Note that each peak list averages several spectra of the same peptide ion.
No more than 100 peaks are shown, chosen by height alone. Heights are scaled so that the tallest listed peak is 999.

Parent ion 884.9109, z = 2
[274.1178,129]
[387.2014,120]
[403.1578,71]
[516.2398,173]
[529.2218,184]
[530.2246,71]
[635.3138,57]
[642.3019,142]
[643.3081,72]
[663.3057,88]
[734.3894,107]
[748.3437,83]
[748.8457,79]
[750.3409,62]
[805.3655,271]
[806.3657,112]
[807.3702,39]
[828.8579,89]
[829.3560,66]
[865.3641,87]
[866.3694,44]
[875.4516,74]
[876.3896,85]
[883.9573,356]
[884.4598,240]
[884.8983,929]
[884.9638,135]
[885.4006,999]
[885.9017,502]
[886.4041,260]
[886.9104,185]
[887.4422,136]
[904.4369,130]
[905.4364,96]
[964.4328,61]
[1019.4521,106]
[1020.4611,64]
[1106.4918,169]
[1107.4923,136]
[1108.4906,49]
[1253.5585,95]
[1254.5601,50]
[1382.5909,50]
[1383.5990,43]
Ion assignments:
mz,ion
529.2218,y4
642.3019,y5
805.3655,y6
904.4369,y7
1019.4521,y8
1106.4918,y9
1253.5585,y10
1382.5909,y11
748.3437,y12^2
274.1178,b2
387.2014,b3
516.2398,b4
663.3057,b5
750.3409,b6
865.3641,b7
964.4328,b8
635.3138,a5
876.3896,prec-NH3^2
884.8983,prec^2
403.1578,internal-C(cam)LE
530.2246,y4 isotope
643.3081,y5 isotope
748.8457,y12^2 isotope
806.3657,y6 isotope
807.3702,y6 2nd isotope
866.3694,b7 isotope
885.4006,prec^2 isotope
885.9017,prec^2 2nd isotope
886.4041,prec^2 3rd isotope
905.4364,y7 isotope
1020.4611,y8 isotope
1107.4923,y9 isotope
1108.4906,y9 2nd isotope
1254.5601,y10 isotope
1383.5990,y11 isotope
ID: LC(cam)LEFSDVYIGC(cam)HR (confident)
Modifications: carbamidomethylation on C2 and carbamidomethylation on C12; Matched intensity: 80%; Bonds covered: 9 of 13

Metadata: The sample was prepared from Zea mays. Fragmentation | CID.